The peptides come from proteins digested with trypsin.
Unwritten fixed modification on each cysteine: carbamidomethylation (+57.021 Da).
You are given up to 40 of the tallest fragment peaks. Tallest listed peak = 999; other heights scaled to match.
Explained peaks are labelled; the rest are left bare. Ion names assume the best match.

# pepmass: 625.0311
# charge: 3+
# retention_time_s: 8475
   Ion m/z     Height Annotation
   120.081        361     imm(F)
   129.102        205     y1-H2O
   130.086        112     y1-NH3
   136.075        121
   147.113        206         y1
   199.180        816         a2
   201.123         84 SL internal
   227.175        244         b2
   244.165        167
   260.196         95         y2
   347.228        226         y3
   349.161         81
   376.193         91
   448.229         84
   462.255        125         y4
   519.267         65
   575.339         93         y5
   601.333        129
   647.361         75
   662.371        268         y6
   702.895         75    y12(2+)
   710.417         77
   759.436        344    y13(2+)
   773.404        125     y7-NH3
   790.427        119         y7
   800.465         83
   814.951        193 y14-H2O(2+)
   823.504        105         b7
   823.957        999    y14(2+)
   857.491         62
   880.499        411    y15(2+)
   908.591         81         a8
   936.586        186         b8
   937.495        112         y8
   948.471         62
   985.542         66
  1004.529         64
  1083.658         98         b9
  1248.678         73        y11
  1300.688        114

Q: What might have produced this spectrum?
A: LIELRPTLFQSLDSLK
Posterior probability: 0.99

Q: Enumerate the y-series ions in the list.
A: y1, y2, y3, y4, y5, y6, y7, y8, y11, y12, y13, y14 and y15.

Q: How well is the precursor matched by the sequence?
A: Expected m/z 625.0313; deviation -0.3 ppm.